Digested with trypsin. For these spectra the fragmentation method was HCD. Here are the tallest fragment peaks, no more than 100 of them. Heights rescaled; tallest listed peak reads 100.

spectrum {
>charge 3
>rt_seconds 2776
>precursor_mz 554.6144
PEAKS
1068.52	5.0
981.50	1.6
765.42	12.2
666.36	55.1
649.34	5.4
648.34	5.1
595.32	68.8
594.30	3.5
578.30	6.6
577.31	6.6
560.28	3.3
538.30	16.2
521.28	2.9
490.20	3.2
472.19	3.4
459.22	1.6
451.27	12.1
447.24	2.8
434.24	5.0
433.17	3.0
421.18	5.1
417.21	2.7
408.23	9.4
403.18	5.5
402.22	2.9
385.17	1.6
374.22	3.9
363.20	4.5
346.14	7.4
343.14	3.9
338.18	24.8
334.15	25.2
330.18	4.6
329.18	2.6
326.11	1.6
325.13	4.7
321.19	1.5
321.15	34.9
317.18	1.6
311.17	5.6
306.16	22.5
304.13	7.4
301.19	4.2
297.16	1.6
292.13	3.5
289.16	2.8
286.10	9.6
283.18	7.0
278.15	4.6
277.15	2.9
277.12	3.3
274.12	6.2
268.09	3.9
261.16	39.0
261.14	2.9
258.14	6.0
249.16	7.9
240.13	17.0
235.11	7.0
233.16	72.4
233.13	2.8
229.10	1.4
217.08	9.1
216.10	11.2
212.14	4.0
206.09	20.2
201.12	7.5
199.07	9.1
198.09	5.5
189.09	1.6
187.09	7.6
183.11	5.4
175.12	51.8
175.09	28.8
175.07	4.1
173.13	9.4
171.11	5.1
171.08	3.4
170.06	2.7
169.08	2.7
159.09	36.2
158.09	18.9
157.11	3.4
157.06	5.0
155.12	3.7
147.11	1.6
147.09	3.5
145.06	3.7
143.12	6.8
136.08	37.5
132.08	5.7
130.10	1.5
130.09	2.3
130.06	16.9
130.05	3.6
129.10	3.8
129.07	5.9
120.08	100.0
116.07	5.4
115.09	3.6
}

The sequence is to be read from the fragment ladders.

Precursor (3+) at m/z 554.6144: neutral mass 1660.821 Da.

The y series goes from the C-terminus, and its starting value is water plus a proton (19.018):
y1 175.12: +156.10 = R
y2 338.18: +163.06 = Y
y3 451.27: +113.09 = L/I
y4 538.30: +87.03 = S
y5 595.32: +57.02 = G
y6 666.36: +71.04 = A
y7 765.42: +99.06 = V
y9 981.50: +216.08 = a gap that may be D + T, or E + S (this step gives no order)
y10 1068.52: +87.02 = S
From the final y ion to the full peptide (MH+): 593.31 = an unresolved gap

b ladder from the N-terminus, baseline proton = 1.007:
b2 261.16: +260.15 = a gap that may be F + L/I (this step gives no order)
b3 408.23: +147.07 = F
b4 594.30: +186.07 = W

Putting the steps together: {260.15}FWS{216.08}VAGSLYR. This is not a full sequence. Read L as L or I.

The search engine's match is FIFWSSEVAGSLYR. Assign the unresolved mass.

- FI: calculated 260.152, observed 260.15
- SE: calculated 216.075, observed 216.08
Its calculated mass is 1660.825 Da, and the precursor gives 1660.821.

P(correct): 0.99
Marked peaks:
175.12: y1
338.18: y2
451.27: y3
538.30: y4
595.32: y5
666.36: y6
765.42: y7
981.50: y9
1068.52: y10
261.16: b2
408.23: b3
594.30: b4
157.11: y1-H2O
158.09: y1-NH3
321.15: y2-NH3
434.24: y3-NH3
261.14: y4-NH3++
577.31: y5-H2O
578.30: y5-NH3
289.16: y5-H2O++
648.34: y6-H2O
233.16: a2
129.07: int(AG)
143.12: int(VA-CO)
145.06: int(GS)
157.06: int(SS-H2O)
171.11: int(VA)
173.13: int(SL-CO)
175.07: int(SS)
183.11: int(SL-H2O)
189.09: int(SE-CO)
198.09: int(AGS-H2O)
199.07: int(SE-H2O)
201.12: int(SL)
216.10: int(AGS)
217.08: int(SE)
240.13: int(GSL-H2O)
249.16: int(LY-CO)
258.14: int(GSL)
274.12: int(WS)
277.15: int(LY)
306.16: int(FW-CO)
329.18: int(AGSL)
334.15: int(FW)
403.18: int(FWS-H2O)
421.18: int(FWS)
447.24: int(IFW)
120.08: immonium F
136.08: immonium Y
159.09: immonium W